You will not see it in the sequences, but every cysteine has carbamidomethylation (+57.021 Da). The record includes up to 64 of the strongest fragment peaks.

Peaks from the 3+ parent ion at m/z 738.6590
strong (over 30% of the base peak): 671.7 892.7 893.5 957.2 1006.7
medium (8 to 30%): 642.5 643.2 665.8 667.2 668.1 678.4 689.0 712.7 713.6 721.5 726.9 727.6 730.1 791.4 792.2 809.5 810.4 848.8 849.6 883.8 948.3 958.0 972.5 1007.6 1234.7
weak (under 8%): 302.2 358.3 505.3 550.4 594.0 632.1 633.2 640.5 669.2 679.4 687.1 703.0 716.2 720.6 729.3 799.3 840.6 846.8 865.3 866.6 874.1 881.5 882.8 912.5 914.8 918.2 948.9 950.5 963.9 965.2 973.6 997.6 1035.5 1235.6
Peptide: SDVESDTFFSYKEENFNR
Assignment confidence: 99%
Could also be: nothing close
Elemental formula: C97H136N24O36
Precursor error: +0.1 ppm
Bonds covered: 6 of 17
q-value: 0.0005
Protein: HSac2 domain-containing protein (CGI_10014127, K1PH90)
Protein positions: 79-96
Taxon: Magallana gigas
Observed mass: 2212.955 Da
Labelled peaks: 302.2: b3, 594.0: y9^2+, 667.2: y10^2+, 671.7: y16^3+, 716.2: b7-H2O, 791.4: y12^2+ or y6-NH3, 848.8: y13^2+, 892.7: y14^2+, 957.2: y15^2+, 1006.7: y16^2+

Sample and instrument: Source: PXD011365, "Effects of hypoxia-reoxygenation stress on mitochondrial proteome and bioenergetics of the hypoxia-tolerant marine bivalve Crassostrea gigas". The specimen is from Magallana gigas. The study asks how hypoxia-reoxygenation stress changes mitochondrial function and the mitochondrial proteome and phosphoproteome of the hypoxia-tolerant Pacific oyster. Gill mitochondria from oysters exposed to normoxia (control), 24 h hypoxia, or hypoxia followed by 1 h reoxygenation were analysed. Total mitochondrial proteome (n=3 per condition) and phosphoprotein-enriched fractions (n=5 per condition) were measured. Experimental condition: material: gill mitochondria; extract: phosphoprotein-enriched mitochondrial proteins. Digestion protease: trypsin. Fragment masses are of low resolution, good to about 0.5 m/z.